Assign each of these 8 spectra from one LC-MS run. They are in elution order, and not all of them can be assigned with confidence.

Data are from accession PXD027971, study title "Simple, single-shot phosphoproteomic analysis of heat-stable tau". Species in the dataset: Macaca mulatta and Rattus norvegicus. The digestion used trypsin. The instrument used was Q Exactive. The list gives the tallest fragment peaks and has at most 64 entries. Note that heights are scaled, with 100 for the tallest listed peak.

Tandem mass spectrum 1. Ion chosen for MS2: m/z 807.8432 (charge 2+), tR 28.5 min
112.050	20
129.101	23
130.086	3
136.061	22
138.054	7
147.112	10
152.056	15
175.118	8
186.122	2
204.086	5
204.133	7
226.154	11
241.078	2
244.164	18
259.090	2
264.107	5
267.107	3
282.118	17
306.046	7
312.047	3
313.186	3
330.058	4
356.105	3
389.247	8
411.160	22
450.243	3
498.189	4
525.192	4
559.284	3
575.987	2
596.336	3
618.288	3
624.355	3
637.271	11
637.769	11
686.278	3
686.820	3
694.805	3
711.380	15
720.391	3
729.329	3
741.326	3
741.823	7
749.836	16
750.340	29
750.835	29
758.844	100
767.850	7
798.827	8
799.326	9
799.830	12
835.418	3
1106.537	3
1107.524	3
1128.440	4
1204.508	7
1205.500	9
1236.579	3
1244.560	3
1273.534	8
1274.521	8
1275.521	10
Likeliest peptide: SGHESGQNNRHS(ph)PK
ID confidence: fair
Runners-up: SGHES(ph)GQNNRHSPK - speculative
The fragments leave the site open.
Source protein: Neurabin-1 (Ppp1r9a, O35867)
Residues: 149-162
Peaks accounted for (first sequence):
112.050	20	?
129.101	23	y1-H2O
130.086	3	y1-NH3
136.061	22	?
138.054	7	?
147.112	10	y1
152.056	15	?
175.118	8	?
186.122	2	?
204.086	5	?
204.133	7	?
226.154	11	y2-H2O
241.078	2	?
244.164	18	y2
259.090	2	?
264.107	5	b3-H2O
267.107	3	internal HE
282.118	17	b3
306.046	7	?
312.047	3	?
313.186	3	y3-H3PO4
330.058	4	?
356.105	3	?
389.247	8	?
411.160	22	b4
450.243	3	y4-H3PO4
498.189	4	b5
525.192	4	?
559.284	3	?
575.987	2	?
596.336	3	?
618.288	3	y11-H3PO4 2+
624.355	3	?
637.271	11	b12-H3PO4 2+
637.769	11	b12-H3PO4 2+ M+1
686.278	3	?
686.820	3	y12-H3PO4 2+
694.805	3	?
711.380	15	?
720.391	3	y6-H3PO4
729.329	3	?
741.326	3	?
741.823	7	?
749.836	16	?
750.340	29	?
750.835	29	?
758.844	100	prec-H3PO4 2+
767.850	7	?
798.827	8	prec-H2O 2+
799.326	9	prec-NH3 2+
799.830	12	prec-NH3 2+ M+1
835.418	3	?
1106.537	3	y10-H3PO4
1107.524	3	?
1128.440	4	?
1204.508	7	b11
1205.500	9	?
1236.579	3	?
1244.560	3	?
1273.534	8	b12-H3PO4
1274.521	8	?
1275.521	10	?

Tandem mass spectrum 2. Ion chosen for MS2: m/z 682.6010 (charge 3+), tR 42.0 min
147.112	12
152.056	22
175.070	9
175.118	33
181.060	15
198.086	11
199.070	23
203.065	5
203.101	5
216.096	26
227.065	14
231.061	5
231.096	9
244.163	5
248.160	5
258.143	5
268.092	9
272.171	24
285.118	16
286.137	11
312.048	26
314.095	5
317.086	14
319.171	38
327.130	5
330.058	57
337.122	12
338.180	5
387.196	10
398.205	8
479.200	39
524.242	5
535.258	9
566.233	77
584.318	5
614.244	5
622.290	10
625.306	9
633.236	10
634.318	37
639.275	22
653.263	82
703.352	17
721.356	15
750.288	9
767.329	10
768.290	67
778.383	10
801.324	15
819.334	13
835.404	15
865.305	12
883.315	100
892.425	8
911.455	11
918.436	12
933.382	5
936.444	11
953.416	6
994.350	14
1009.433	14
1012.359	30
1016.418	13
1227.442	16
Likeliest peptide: SQS(ph)LHSVGGTEDDSSC(cam)GSR
ID confidence: firm
Runners-up: -
Source protein: Neuronal tyrosine-phosphorylated phosphoinositide-3-kinase adaptor 2 (Nyap2, A0A8I5ZK71)
Residues: 118-136
Order not shown by the fragments: S1-Q2, S3-H5, S6-V7, G17-S18
Peaks accounted for:
147.112	12	?
152.056	22	?
175.070	9	internal SS
175.118	33	y1
181.060	15	?
198.086	11	b2-H2O
199.070	23	b2-NH3
203.065	5	internal DS
203.101	5	?
216.096	26	b2
227.065	14	?
231.061	5	internal DD
231.096	9	y4-H2O 2+
244.163	5	?
248.160	5	?
258.143	5	?
268.092	9	?
272.171	24	?
285.118	16	b3-H3PO4
286.137	11	?
312.048	26	?
314.095	5	?
317.086	14	?
319.171	38	y3
327.130	5	?
330.058	57	?
337.122	12	?
338.180	5	internal LHS
387.196	10	?
398.205	8	b4-H3PO4
479.200	39	y4
524.242	5	?
535.258	9	b5-H3PO4
566.233	77	y5
584.318	5	?
614.244	5	?
622.290	10	b6-H3PO4
625.306	9	?
633.236	10	b5
634.318	37	?
639.275	22	?
653.263	82	y6
703.352	17	?
721.356	15	b7-H3PO4
750.288	9	?
767.329	10	?
768.290	67	y7
778.383	10	b8-H3PO4
801.324	15	b7-H2O
819.334	13	b7
835.404	15	b9-H3PO4
865.305	12	y8-H2O
883.315	100	y8
892.425	8	?
911.455	11	?
918.436	12	?
933.382	5	b9
936.444	11	b10-H3PO4
953.416	6	?
994.350	14	y9-H2O
1009.433	14	?
1012.359	30	y9
1016.418	13	b10-H2O
1227.442	16	y12

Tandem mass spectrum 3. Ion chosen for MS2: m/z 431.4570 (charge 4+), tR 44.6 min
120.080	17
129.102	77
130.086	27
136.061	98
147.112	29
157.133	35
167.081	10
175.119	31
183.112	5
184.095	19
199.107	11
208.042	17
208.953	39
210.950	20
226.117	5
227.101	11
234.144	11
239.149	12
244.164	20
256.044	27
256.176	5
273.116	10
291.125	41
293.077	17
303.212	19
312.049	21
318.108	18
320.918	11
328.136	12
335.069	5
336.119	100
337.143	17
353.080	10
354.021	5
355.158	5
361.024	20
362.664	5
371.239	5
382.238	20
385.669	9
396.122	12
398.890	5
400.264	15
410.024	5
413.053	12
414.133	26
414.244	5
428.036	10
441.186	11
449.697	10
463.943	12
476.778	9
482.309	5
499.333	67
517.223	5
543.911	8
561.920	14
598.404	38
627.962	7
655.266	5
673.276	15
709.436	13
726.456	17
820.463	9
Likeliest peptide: ANHHGSS(ph)PEQVVRPK
ID confidence: tentative
Runners-up: ANHHGS(ph)SPEQVVRPK - tentative
The fragments leave the site open.
Source protein: E3 ubiquitin-protein ligase Praja-2 (Pja2, Q63364)
Residues: 300-314
Peaks accounted for (first sequence):
120.080	17	?
129.102	77	y1-H2O
130.086	27	y1-NH3
136.061	98	?
147.112	29	y1
157.133	35	?
167.081	10	?
175.119	31	?
183.112	5	?
184.095	19	?
199.107	11	?
208.042	17	?
208.953	39	?
210.950	20	?
226.117	5	?
227.101	11	?
234.144	11	?
239.149	12	?
244.164	20	y2
256.044	27	?
256.176	5	?
273.116	10	?
291.125	41	?
293.077	17	?
303.212	19	?
312.049	21	?
318.108	18	?
320.918	11	?
328.136	12	?
335.069	5	?
336.119	100	?
337.143	17	b7-H3PO4 2+
353.080	10	?
354.021	5	?
355.158	5	internal PEQ
361.024	20	?
362.664	5	?
371.239	5	?
382.238	20	?
385.669	9	b8-H3PO4 2+
396.122	12	?
398.890	5	?
400.264	15	y3
410.024	5	?
413.053	12	?
414.133	26	?
414.244	5	?
428.036	10	?
441.186	11	?
449.697	10	?
463.943	12	?
476.778	9	y8 2+
482.309	5	y4-NH3
499.333	67	y4
517.223	5	b5
543.911	8	?
561.920	14	?
598.404	38	y5
627.962	7	?
655.266	5	?
673.276	15	b7-H3PO4
709.436	13	y6-NH3
726.456	17	y6
820.463	9	?

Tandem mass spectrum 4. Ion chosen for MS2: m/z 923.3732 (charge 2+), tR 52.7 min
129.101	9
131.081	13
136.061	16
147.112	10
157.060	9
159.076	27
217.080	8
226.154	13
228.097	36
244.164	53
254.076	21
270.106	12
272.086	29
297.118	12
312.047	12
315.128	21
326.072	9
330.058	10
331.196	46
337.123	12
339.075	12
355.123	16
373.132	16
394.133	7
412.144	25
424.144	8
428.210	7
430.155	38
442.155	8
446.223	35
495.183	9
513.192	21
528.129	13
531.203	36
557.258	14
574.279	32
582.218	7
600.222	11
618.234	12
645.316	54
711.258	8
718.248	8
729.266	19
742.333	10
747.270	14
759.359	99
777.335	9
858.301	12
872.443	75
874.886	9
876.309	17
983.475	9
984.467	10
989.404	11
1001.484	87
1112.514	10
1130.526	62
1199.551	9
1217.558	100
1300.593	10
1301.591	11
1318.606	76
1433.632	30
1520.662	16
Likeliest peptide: SAS(ph)SDTSEELNAQDSPK
ID confidence: good
Runners-up: -
Source protein: Na(+)/H(+) exchange regulatory cofactor NHE-RF1 (Nherf1, Q9JJ19)
Residues: 285-301
Order not shown by the fragments: S1-A2
Peaks accounted for:
129.101	9	y1-H2O
131.081	13	a2
136.061	16	?
147.112	10	y1
157.060	9	?
159.076	27	b2
217.080	8	internal DT
226.154	13	y2-H2O
228.097	36	b3-H3PO4
244.164	53	y2
254.076	21	?
270.106	12	?
272.086	29	?
297.118	12	?
312.047	12	?
315.128	21	b4-H3PO4
326.072	9	b3
330.058	10	?
331.196	46	y3
337.123	12	?
339.075	12	?
355.123	16	?
373.132	16	?
394.133	7	?
412.144	25	?
424.144	8	?
428.210	7	y4-H2O
430.155	38	b5-H3PO4
442.155	8	?
446.223	35	y4
495.183	9	?
513.192	21	?
528.129	13	b5
531.203	36	b6-H3PO4
557.258	14	y5-NH3
574.279	32	y5
582.218	7	?
600.222	11	?
618.234	12	b7-H3PO4
645.316	54	y6
711.258	8	?
718.248	8	?
729.266	19	?
742.333	10	y7-NH3
747.270	14	b8-H3PO4
759.359	99	y7
777.335	9	?
858.301	12	?
872.443	75	y8
874.886	9	?
876.309	17	b9-H3PO4
983.475	9	y9-H2O
984.467	10	?
989.404	11	b10-H3PO4
1001.484	87	y9
1112.514	10	y10-H2O
1130.526	62	y10
1199.551	9	y11-H2O
1217.558	100	y11
1300.593	10	y12-H2O
1301.591	11	y12-H2O M+1
1318.606	76	y12
1433.632	30	y13
1520.662	16	y14

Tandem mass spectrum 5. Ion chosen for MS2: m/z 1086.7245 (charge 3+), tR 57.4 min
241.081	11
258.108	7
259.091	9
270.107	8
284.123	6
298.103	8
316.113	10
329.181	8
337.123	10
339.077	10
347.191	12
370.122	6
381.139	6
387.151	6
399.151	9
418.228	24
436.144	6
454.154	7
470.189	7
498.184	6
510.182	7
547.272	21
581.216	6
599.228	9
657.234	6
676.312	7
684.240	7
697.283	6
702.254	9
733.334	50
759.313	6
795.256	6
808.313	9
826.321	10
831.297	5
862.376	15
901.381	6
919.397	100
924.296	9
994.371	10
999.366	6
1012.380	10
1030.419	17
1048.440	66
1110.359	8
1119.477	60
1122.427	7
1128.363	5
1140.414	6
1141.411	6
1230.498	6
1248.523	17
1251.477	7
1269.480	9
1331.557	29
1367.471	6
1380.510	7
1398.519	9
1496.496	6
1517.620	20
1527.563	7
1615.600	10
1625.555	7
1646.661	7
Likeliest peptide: EGSS(ph)EKDEGEQEEEGET(ph)EAEGEGEEAEAK
ID confidence: tentative
Runners-up: EGS(ph)SEKDEGEQEEEGET(ph)EAEGEGEEAEAK - speculative; EGS(ph)S(ph)EKDEGEQEEEGETEAEGEGEEAEAK - speculative
The fragments leave the site open.
Source protein: Neurofilament medium polypeptide (Nefm, P12839)
Residues: 548-576
Peaks accounted for (first sequence):
241.081	11	internal EE-H2O
258.108	7	internal EQ
259.091	9	internal EE
270.107	8	?
284.123	6	?
298.103	8	internal EGE-H2O
316.113	10	internal EGE
329.181	8	y3-H2O
337.123	10	?
339.077	10	?
347.191	12	y3
370.122	6	?
381.139	6	?
387.151	6	internal EQE
399.151	9	?
418.228	24	y4
436.144	6	?
454.154	7	?
470.189	7	?
498.184	6	?
510.182	7	?
547.272	21	y5
581.216	6	?
599.228	9	?
657.234	6	?
676.312	7	y6
684.240	7	b12-H2O 2+
697.283	6	?
702.254	9	?
733.334	50	y7
759.313	6	y15-H3PO4 2+
795.256	6	b7-H2O
808.313	9	?
826.321	10	?
831.297	5	?
862.376	15	y8
901.381	6	y9-H2O
919.397	100	y9
924.296	9	b8-H2O
994.371	10	?
999.366	6	?
1012.380	10	?
1030.419	17	?
1048.440	66	y10
1110.359	8	b10-H2O
1119.477	60	y11
1122.427	7	?
1128.363	5	b10
1140.414	6	?
1141.411	6	?
1230.498	6	y12-H2O
1248.523	17	y12
1251.477	7	?
1269.480	9	?
1331.557	29	y13-H3PO4
1367.471	6	b12-H2O
1380.510	7	?
1398.519	9	?
1496.496	6	b13-H2O
1517.620	20	y15-H3PO4
1527.563	7	?
1615.600	10	y15
1625.555	7	b14-H2O
1646.661	7	y16-H3PO4

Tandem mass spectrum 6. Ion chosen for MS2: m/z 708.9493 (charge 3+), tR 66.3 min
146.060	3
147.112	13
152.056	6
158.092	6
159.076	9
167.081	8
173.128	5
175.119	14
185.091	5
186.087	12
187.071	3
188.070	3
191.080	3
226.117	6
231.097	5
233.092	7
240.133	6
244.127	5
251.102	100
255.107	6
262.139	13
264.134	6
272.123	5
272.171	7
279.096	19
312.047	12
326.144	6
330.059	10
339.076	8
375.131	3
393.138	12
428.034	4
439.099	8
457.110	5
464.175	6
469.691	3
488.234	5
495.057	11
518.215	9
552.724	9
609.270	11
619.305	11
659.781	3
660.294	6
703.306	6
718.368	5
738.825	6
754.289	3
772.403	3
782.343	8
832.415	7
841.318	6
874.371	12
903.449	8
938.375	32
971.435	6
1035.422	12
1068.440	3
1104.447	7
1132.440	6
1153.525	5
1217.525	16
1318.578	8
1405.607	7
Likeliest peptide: DYNASASTIS(ph)PPSSM(ox)EEDK
ID confidence: firm
Runners-up: -
Order not shown by the fragments: D1-Y2, S5-S10, S14-E17
Peaks accounted for:
146.060	3	?
147.112	13	y1
152.056	6	?
158.092	6	internal NA-CO
159.076	9	internal AS
167.081	8	internal PS-H2O
173.128	5	?
175.119	14	?
185.091	5	internal PS
186.087	12	internal NA
187.071	3	?
188.070	3	?
191.080	3	?
226.117	6	?
231.097	5	?
233.092	7	?
240.133	6	?
244.127	5	y2-H2O
251.102	100	a2
255.107	6	?
262.139	13	y2
264.134	6	?
272.123	5	internal PSS
272.171	7	?
279.096	19	b2
312.047	12	?
326.144	6	?
330.059	10	?
339.076	8	?
375.131	3	b3-H2O
393.138	12	b3
428.034	4	?
439.099	8	?
457.110	5	?
464.175	6	b4
469.691	3	y8 2+
488.234	5	?
495.057	11	?
518.215	9	y9 2+
552.724	9	y10-H3PO4 2+
609.270	11	y11-H3PO4 2+
619.305	11	?
659.781	3	?
660.294	6	?
703.306	6	y13-H3PO4 2+
718.368	5	?
738.825	6	y14-H3PO4 2+
754.289	3	y6
772.403	3	?
782.343	8	y15-H3PO4 2+
832.415	7	?
841.318	6	y7
874.371	12	y8-CH4SO
903.449	8	?
938.375	32	y8
971.435	6	?
1035.422	12	y9
1068.440	3	?
1104.447	7	y10-H3PO4
1132.440	6	?
1153.525	5	?
1217.525	16	y11-H3PO4
1318.578	8	y12-H3PO4
1405.607	7	y13-H3PO4

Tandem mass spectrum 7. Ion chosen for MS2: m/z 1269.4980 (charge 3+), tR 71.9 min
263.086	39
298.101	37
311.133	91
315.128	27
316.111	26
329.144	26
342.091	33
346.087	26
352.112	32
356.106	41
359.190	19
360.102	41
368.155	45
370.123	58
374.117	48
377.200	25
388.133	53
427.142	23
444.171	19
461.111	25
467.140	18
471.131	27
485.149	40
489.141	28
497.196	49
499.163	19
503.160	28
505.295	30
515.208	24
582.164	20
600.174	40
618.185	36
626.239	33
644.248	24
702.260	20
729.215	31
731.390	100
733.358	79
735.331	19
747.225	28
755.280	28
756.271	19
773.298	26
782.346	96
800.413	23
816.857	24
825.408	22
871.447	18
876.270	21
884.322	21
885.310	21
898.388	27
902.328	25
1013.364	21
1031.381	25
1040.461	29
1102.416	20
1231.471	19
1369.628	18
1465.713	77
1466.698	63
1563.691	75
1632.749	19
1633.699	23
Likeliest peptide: EAQGEEEEEAEEGGEEAATTS(ph)PPAEEAAS(ph)PEKETK
ID confidence: good
Runners-up: -
Source protein: Neurofilament heavy polypeptide (Nefh, P16884)
Residues: 473-507
Order not shown by the fragments: E1-Q3, G4-E5, E11-S21, P22-E26, P30-E31, E33-K35
Peaks accounted for:
263.086	39	?
298.101	37	internal GEE-H2O
311.133	91	b3-H2O
315.128	27	internal QGE
316.111	26	internal GEE
329.144	26	b3
342.091	33	?
346.087	26	?
352.112	32	?
356.106	41	?
359.190	19	y3-H2O
360.102	41	?
368.155	45	b4-H2O
370.123	58	internal EEE-H2O
374.117	48	?
377.200	25	y3
388.133	53	internal EEE
427.142	23	?
444.171	19	internal QGEE
461.111	25	?
467.140	18	?
471.131	27	?
485.149	40	?
489.141	28	?
497.196	49	b5-H2O
499.163	19	?
503.160	28	?
505.295	30	y4
515.208	24	b5
582.164	20	?
600.174	40	?
618.185	36	?
626.239	33	b6-H2O
644.248	24	b6
702.260	20	?
729.215	31	?
731.390	100	y6
733.358	79	y14-H3PO4 2+
735.331	19	?
747.225	28	?
755.280	28	b7-H2O
756.271	19	b7-NH3
773.298	26	b7
782.346	96	y14 2+
800.413	23	y7-H3PO4
816.857	24	y15-H3PO4 2+
825.408	22	?
871.447	18	y8-H3PO4
876.270	21	?
884.322	21	b8-H2O
885.310	21	b8-NH3
898.388	27	y7
902.328	25	b8
1013.364	21	b9-H2O
1031.381	25	b9
1040.461	29	y9
1102.416	20	b10
1231.471	19	?
1369.628	18	?
1465.713	77	y14-H3PO4
1466.698	63	?
1563.691	75	y14
1632.749	19	?
1633.699	23	?

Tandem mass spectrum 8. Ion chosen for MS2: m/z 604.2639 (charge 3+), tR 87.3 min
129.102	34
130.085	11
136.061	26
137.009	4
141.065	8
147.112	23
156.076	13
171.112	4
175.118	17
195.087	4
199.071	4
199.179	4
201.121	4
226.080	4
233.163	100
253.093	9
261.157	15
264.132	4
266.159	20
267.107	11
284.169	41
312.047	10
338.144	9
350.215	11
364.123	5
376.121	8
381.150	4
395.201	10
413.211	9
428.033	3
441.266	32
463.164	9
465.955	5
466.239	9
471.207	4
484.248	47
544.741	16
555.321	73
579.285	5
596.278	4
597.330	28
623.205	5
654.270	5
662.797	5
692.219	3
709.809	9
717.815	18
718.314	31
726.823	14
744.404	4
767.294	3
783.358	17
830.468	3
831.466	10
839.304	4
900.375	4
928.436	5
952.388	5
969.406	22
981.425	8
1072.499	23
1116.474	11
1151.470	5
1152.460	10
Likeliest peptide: FLQDHGSDS(ph)FLAEHK
ID confidence: good
Runners-up: -
Source protein: peptidylprolyl isomerase (Fkbp3, A0A8I6AGJ8)
Residues: 28-42
Order not shown by the fragments: F1-L2, Q3-D4, H5-D8
Peaks accounted for:
129.102	34	y1-H2O
130.085	11	y1-NH3
136.061	26	?
137.009	4	?
141.065	8	?
147.112	23	y1
156.076	13	?
171.112	4	?
175.118	17	?
195.087	4	internal HG
199.071	4	?
199.179	4	?
201.121	4	?
226.080	4	?
233.163	100	a2
253.093	9	internal DH
261.157	15	b2
264.132	4	?
266.159	20	y2-H2O
267.107	11	internal EH
284.169	41	y2
312.047	10	?
338.144	9	internal AEH
350.215	11	?
364.123	5	?
376.121	8	?
381.150	4	internal QDH
395.201	10	y3-H2O
413.211	9	y3
428.033	3	?
441.266	32	?
463.164	9	?
465.955	5	?
466.239	9	y4-H2O
471.207	4	?
484.248	47	y4
544.741	16	?
555.321	73	?
579.285	5	?
596.278	4	?
597.330	28	y5
623.205	5	?
654.270	5	y11 2+
662.797	5	y12-H3PO4 2+
692.219	3	?
709.809	9	?
717.815	18	?
718.314	31	?
726.823	14	y13-H3PO4 2+
744.404	4	y6
767.294	3	y13-NH3 2+
783.358	17	y14-H3PO4 2+
830.468	3	?
831.466	10	?
839.304	4	?
900.375	4	b8
928.436	5	y8-H3PO4
952.388	5	?
969.406	22	b9-H3PO4
981.425	8	?
1072.499	23	y10-H3PO4
1116.474	11	b10-H3PO4
1151.470	5	?
1152.460	10	y10-H2O